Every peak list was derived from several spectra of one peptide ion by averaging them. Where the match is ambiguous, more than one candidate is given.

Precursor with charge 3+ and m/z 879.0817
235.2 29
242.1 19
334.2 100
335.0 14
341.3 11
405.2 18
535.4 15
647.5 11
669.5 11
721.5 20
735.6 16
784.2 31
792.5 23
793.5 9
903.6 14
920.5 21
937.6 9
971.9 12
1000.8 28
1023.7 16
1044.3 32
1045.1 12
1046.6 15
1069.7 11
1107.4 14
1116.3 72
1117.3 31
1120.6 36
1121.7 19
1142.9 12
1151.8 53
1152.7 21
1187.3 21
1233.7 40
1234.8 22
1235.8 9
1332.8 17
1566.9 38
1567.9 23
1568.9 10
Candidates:
1. M[+15.9949]DAAGSSGAGFTPHVITVQAGEDVSSK (99%)
Modified residues: oxidation on M1
Molecular formula: C110H175N31O42S
Theoretical neutral mass: 2634.2232 Da
Bonds covered: 15 of 26
Peaks accounted for:
235.2: a2
334.2: b3
405.2: b4
535.4: y5
647.5: y6-NH3
721.5: y7
735.6: y14 2+
784.2: y15 2+
792.5: y8
793.5: y8 13C
903.6: y9-NH3
920.5: y9
971.9: y19 2+
1000.8: y20 2+
1044.3: y21 2+
1069.7: b12
1116.3: y23 2+
1120.6: y11
1121.7: y11 13C
1142.9: y24-H2O 2+
1151.8: y24 2+
1187.3: y25 2+
1233.7: y12
1234.8: y12 13C
1332.8: y13
1566.9: y15
1567.9: y15 13C

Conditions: The sample under study is from Zea mays. Precursors were fragmented using HCD. Fragments were measured at unit resolution, so match them within 0.5 m/z.